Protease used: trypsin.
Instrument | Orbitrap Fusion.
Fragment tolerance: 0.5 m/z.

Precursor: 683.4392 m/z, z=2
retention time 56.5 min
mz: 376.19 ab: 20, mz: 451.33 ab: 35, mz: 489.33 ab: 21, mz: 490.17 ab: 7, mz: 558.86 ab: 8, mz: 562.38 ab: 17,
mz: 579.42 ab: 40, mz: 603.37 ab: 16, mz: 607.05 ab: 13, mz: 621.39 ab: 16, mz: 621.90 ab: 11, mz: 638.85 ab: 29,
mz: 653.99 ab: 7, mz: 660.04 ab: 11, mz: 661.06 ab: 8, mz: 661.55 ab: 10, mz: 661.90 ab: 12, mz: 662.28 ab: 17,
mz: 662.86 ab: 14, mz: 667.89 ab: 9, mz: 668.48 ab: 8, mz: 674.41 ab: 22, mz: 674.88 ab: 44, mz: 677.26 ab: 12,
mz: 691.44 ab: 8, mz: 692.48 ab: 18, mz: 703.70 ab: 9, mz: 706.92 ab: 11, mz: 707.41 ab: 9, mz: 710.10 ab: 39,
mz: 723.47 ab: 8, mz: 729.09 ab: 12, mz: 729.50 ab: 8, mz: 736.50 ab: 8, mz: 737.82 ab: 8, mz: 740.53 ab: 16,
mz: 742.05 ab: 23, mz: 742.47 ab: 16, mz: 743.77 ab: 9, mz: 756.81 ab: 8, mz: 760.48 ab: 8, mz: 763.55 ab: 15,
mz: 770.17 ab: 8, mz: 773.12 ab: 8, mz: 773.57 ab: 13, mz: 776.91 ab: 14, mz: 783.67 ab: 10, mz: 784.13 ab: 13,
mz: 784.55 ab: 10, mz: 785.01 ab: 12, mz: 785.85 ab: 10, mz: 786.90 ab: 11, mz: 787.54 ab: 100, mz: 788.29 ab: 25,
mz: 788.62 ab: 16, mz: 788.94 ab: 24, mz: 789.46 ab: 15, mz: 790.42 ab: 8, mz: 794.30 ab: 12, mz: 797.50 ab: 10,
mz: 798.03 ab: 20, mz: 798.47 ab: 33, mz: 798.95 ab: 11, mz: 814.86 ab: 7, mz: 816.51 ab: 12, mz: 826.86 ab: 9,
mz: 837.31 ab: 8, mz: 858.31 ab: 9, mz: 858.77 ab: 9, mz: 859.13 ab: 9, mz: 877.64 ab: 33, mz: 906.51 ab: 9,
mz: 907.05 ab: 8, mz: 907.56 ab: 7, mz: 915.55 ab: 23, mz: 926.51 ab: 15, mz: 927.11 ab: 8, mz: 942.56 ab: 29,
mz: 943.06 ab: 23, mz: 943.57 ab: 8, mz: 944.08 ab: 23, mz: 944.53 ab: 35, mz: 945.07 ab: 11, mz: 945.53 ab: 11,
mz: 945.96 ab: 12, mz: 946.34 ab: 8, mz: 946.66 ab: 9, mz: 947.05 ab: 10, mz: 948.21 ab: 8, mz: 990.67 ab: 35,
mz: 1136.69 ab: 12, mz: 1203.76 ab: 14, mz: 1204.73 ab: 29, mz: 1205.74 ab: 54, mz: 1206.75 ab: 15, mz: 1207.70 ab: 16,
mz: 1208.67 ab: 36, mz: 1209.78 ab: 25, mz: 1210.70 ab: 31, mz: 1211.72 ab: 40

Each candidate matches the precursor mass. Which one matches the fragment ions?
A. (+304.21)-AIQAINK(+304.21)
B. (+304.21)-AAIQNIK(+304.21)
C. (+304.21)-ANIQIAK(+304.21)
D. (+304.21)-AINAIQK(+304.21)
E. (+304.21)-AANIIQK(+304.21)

Candidate D. b and y ions with a match: 6 for A, 4 for B, 7 for C, 12 for D and 8 for E.

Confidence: high
Ions assigned: 376.19 -> b1; 451.33 -> y1; 489.33 -> b2; 490.17 -> b2 iso1; 562.38 -> y2-NH3; 579.42 -> y2; 603.37 -> b3; 674.88 -> precursor-H2O 2+; 692.48 -> y3; 763.55 -> y4; 787.54 -> b5; 877.64 -> y5; 915.55 -> b6; 990.67 -> y6